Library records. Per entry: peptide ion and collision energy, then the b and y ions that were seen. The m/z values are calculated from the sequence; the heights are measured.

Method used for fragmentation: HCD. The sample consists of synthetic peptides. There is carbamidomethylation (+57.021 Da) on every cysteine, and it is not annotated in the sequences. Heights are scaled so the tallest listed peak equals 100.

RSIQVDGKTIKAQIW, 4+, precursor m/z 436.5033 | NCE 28
205.097 / 100 = y1
243.145 / 23 = b4(2+)
244.140 / 11 = b2
318.181 / 8 = y2
323.190 / 7 = y5(2+)
357.224 / 88 = b3
475.944 / 8 = b13(3+)
485.283 / 66 = b4
493.275 / 7 = b9(2+)
522.814 / 6 = y9(2+)
529.635 / 20 = y14(3+)
549.817 / 12 = b10(2+)
580.327 / 36 = y10(2+)
584.352 / 12 = b5
613.864 / 6 = b11(2+)
629.861 / 23 = y11(2+)
645.372 / 68 = y5
699.378 / 17 = b6
713.412 / 7 = b13(2+)
859.504 / 4 = y7
884.495 / 5 = b8

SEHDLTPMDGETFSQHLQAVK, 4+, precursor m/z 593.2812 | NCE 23
147.113 / 4 = y1
246.181 / 1 = y2
317.218 / 1 = y3
342.153 / 7 = b6(2+)
354.141 / 1 = b3
390.680 / 24 = b7(2+)
412.243 / 1 = y7(2+)
445.277 / 1 = y4
455.759 / 4 = y8(2+)
456.200 / 6 = b8(2+)
469.168 / 4 = b4
487.244 / 4 = y13(3+)
513.714 / 5 = b9(2+)
529.293 / 8 = y9(2+)
542.224 / 3 = b10(2+)
563.275 / 100 = y15(3+)
579.817 / 19 = y10(2+)
582.252 / 10 = b5
644.338 / 8 = y11(2+)
672.849 / 35 = y12(2+)
683.299 / 46 = b6
685.302 / 3 = b18(3+)
695.420 / 1 = y6
730.362 / 81 = y13(2+)
795.883 / 18 = y14(2+)
844.409 / 27 = y15(2+)
911.393 / 3 = b8

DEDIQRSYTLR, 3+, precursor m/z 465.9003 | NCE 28
175.119 / 3 = y1
245.077 / 11 = b2
288.203 / 1 = y2
360.104 / 6 = b3
379.177 / 1 = b6(2+)
389.251 / 5 = y3
398.227 / 8 = y6(2+)
462.257 / 21 = y7(2+)
518.799 / 26 = y8(2+)
552.314 / 2 = y4
576.312 / 100 = y9(2+)
639.346 / 3 = y5
640.833 / 5 = y10(2+)
844.380 / 1 = b7

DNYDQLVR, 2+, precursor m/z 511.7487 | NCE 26
175.119 / 40 = y1
230.077 / 82 = b2
258.169 / 1 = y4(2+)
274.187 / 32 = y2
315.682 / 1 = y5(2+)
387.271 / 34 = y3
393.140 / 8 = b3
397.214 / 15 = y6(2+)
454.235 / 3 = y7(2+)
508.167 / 6 = b4
515.330 / 57 = y4
630.357 / 100 = y5
636.226 / 2 = b5
749.310 / 4 = b6
793.420 / 97 = y6
848.378 / 2 = b7
907.463 / 1 = y7

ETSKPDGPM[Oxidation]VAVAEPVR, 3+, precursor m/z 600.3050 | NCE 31
175.119 / 8 = y1
186.124 / 2 = y3(2+)
231.098 / 4 = b2
286.164 / 1 = y5(2+)
335.698 / 2 = y6(2+)
371.240 / 36 = y3
406.693 / 4 = b8(2+)
446.225 / 1 = b4
480.211 / 13 = b9(2+)
500.283 / 22 = y4
529.745 / 7 = b10(2+)
542.795 / 2 = y10(2+)
565.263 / 3 = b11(2+)
571.320 / 96 = y5
658.304 / 2 = b6
670.388 / 100 = y6
677.345 / 12 = y13(2+)
715.326 / 5 = b7
741.425 / 68 = y7
784.909 / 7 = y15(2+)
835.433 / 3 = y16(2+)
840.494 / 31 = y8
959.414 / 13 = b9
987.529 / 2 = y9
1058.482 / 2 = b10
1129.519 / 4 = b11
1141.603 / 1 = y11
1353.683 / 1 = y13

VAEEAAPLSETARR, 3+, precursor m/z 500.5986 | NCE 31
171.113 / 23 = b2
175.119 / 6 = y1
252.156 / 1 = y4(2+)
300.155 / 3 = b3
360.193 / 2 = y6(2+)
416.735 / 1 = y7(2+)
465.262 / 49 = y8(2+)
500.780 / 28 = y9(2+)
503.305 / 2 = y4
536.299 / 48 = y10(2+)
600.820 / 51 = y11(2+)
665.341 / 100 = y12(2+)
700.860 / 75 = y13(2+)
719.379 / 3 = y6
832.464 / 1 = y7
929.516 / 7 = y8

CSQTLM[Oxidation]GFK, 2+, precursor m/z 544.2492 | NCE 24
147.113 / 32 = y1
248.070 / 63 = b2
294.181 / 4 = y2
351.203 / 46 = y3
376.129 / 22 = b3
420.718 / 10 = y7(2+)
464.234 / 3 = y8(2+)
477.176 / 12 = b4
498.238 / 44 = y4
611.322 / 44 = y5
712.370 / 99 = y6
737.296 / 9 = b6
840.428 / 100 = y7
927.460 / 34 = y8
941.386 / 4 = b8

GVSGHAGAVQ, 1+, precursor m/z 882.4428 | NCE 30
438.210 / 48 = b5
509.247 / 67 = b6
566.268 / 27 = b7
582.299 / 13 = y6
637.305 / 100 = b8
639.321 / 8 = y7
726.353 / 17 = y8
736.374 / 85 = b9

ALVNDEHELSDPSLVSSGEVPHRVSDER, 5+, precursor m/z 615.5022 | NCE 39
175.119 / 30 = y1
185.128 / 22 = b2
284.197 / 4 = b3
304.162 / 100 = y2
449.728 / 1 = y7(2+)
498.254 / 12 = y8(2+)
506.221 / 2 = y4
513.267 / 2 = b5
547.789 / 10 = y9(2+)
605.289 / 5 = y5
612.281 / 8 = b11(2+)
640.821 / 12 = y11(2+)
684.337 / 19 = y12(2+)
727.853 / 58 = y13(2+)
777.387 / 17 = y14(2+)
779.368 / 3 = b7
833.929 / 4 = y15(2+)
908.411 / 7 = b8
1021.495 / 6 = b9
1108.527 / 3 = b10
1223.554 / 14 = b11

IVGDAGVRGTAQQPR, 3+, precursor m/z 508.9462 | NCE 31
175.119 / 2 = y1
213.160 / 6 = b2
270.181 / 1 = b3
272.172 / 1 = y2
385.208 / 1 = b4
457.252 / 1 = y8(2+)
528.289 / 1 = y4
535.297 / 2 = y10(2+)
570.815 / 24 = y11(2+)
599.326 / 1 = y5
628.329 / 3 = y12(2+)
656.839 / 100 = y13(2+)
706.374 / 32 = y14(2+)
757.395 / 1 = y7

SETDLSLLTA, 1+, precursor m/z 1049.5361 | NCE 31
217.082 / 100 = b2
433.157 / 92 = b4
633.273 / 80 = b6
746.357 / 67 = b7

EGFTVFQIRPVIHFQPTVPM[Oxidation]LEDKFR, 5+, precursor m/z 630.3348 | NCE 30
175.119 / 7 = y1
187.071 / 18 = b2
225.645 / 12 = y3(2+)
283.158 / 7 = y4(2+)
322.187 / 6 = y2
334.140 / 5 = b3
347.680 / 3 = y5(2+)
404.222 / 7 = y6(2+)
435.187 / 2 = b4
526.266 / 100 = y8(2+)
565.309 / 21 = y4
575.800 / 5 = y9(2+)
587.631 / 9 = y14(3+)
625.326 / 5 = y15(3+)
626.324 / 7 = y10(2+)
674.850 / 68 = y11(2+)
690.700 / 6 = y17(3+)
694.352 / 23 = y5
738.879 / 5 = y12(2+)
780.428 / 5 = y19(3+)
807.436 / 18 = y6
812.414 / 7 = y13(2+)
823.114 / 3 = y20(3+)
872.137 / 6 = y21(3+)
1051.524 / 16 = y8

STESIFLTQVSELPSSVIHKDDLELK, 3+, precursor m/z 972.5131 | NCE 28
147.113 / 10 = y1
189.087 / 28 = b2
260.197 / 22 = y2
318.130 / 18 = b3
389.239 / 9 = y3
405.162 / 38 = b4
502.324 / 20 = y4
518.246 / 13 = b5
617.350 / 14 = y5
665.314 / 13 = b6
692.378 / 6 = y12(2+)
732.377 / 15 = y6
740.904 / 58 = y13(2+)
778.398 / 14 = b7
797.446 / 23 = y14(2+)
860.472 / 16 = y7
861.967 / 13 = y15(2+)
905.483 / 77 = y16(2+)
955.017 / 67 = y17(2+)
997.531 / 25 = y8
1007.504 / 8 = b9
1019.047 / 24 = y18(2+)
1069.571 / 99 = y19(2+)
1106.573 / 14 = b10
1110.615 / 15 = y9
1126.113 / 48 = y20(2+)
1199.647 / 100 = y21(2+)
1256.189 / 14 = y22(2+)
1299.705 / 15 = y23(2+)
1364.226 / 6 = y24(2+)
1480.801 / 92 = y13
1809.959 / 17 = y16

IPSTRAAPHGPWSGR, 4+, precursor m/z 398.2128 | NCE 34
175.119 / 18 = y1
211.144 / 3 = b2
232.140 / 6 = y2
301.656 / 22 = y5(2+)
311.175 / 1 = b9(3+)
319.172 / 27 = y3
330.167 / 5 = y6(2+)
397.730 / 10 = b8(2+)
398.696 / 3 = y7(2+)
447.222 / 3 = y8(2+)
460.569 / 8 = y13(3+)
492.920 / 27 = y14(3+)
505.252 / 42 = y4
596.310 / 3 = y11(2+)
602.305 / 60 = y5
646.834 / 4 = y12(2+)
659.326 / 100 = y6
690.350 / 23 = y13(2+)
796.385 / 12 = y7
893.438 / 5 = y8
1035.512 / 1 = y10